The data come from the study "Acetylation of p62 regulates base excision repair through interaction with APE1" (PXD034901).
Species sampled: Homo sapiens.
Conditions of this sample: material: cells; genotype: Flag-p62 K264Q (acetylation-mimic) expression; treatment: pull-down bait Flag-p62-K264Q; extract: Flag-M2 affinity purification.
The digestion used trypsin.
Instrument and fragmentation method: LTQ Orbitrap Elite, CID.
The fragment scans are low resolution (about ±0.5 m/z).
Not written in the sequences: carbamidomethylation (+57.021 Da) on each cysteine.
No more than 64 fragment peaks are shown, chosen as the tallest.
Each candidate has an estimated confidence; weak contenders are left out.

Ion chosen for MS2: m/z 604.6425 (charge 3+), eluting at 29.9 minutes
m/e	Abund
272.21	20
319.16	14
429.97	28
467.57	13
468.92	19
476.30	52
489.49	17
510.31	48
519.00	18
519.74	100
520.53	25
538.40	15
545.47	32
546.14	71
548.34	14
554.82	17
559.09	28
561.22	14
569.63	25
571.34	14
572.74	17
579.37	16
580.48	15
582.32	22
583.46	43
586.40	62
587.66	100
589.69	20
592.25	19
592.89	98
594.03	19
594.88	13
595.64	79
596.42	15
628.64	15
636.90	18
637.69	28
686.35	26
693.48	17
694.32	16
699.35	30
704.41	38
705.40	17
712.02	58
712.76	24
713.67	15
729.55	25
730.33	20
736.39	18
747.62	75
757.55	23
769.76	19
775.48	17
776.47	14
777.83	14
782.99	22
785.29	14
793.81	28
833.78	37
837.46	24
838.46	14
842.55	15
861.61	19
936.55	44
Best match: (+27.99)-AALAHSEEVTASQVAATK
Chance of being right: 85%
Molecular formula: C76H126N22O29 | Share of listed intensity explained: 32% | Bonds covered: 11 of 17 | Taxon: Homo sapiens | Observed mass: 1810.906 Da | Order not shown by the fragments: A1-A4, H5-S6, S12-Q13
Fragment annotation:
319.16 y3
489.49 y5
704.41 y7
775.48 y8
729.55 y14++
579.37 b6
837.46 b8
936.55 b9
468.92 b9++
519.74 b10++
554.82 b11++
712.02 b14++
747.62 b15++
782.99 b16++
833.78 b17++
510.31 b10-H2O++ or y15+++
705.40 y7 13C
838.46 b8 13C